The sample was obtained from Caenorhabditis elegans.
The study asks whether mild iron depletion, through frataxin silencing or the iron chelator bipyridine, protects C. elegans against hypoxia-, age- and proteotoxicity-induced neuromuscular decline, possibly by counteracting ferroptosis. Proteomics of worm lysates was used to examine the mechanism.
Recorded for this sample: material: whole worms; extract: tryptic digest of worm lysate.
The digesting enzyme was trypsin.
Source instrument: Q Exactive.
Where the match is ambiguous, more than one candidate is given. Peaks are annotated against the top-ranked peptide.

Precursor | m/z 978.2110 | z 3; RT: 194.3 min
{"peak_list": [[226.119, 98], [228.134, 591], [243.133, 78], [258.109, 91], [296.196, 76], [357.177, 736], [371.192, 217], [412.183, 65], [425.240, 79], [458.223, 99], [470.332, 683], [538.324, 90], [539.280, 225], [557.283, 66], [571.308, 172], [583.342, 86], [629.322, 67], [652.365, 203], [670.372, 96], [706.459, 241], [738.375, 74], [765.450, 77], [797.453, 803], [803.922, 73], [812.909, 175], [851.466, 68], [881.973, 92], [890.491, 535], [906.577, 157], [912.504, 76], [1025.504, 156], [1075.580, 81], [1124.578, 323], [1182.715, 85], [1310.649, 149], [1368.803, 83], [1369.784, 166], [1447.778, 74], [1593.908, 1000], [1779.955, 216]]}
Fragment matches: internal PQ 226.119, b2 228.134, internal IE 243.133, internal EQ 258.109, b3 357.177, internal LEQ 371.192, internal PQAD 412.183, internal SLEQ 458.223, y4 470.332, b5 583.342, b6-H2O 652.365, b6 670.372, y6 706.459, b7-H2O 765.450, y14++ 797.453, y15-NH3++ 881.973, y15++ 890.491, y8 906.577, b8 912.504, y18++ 1075.580, y10 1182.715, y12 1368.803, y14 1593.908, y15 1779.955
Putative peptide: NIELLSLEQIWPQADYITVHVPLIK (99%)
Mods: none | Calculated monoisotopic mass: 2931.6110 Da | Error: +0.1 ppm | Cleavages seen: 13 of 24 | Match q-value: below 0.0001 | From protein: D-3-phosphoglycerate dehydrogenase (phdh-1, O17626) | Species: Caenorhabditis elegans | Measured neutral mass: 2931.611 Da | Order not shown by the fragments: N1-I2, Q9-I10, P12-Q13, A14-D15, Y16-I17, T18-V19, H20-V21, P22-K25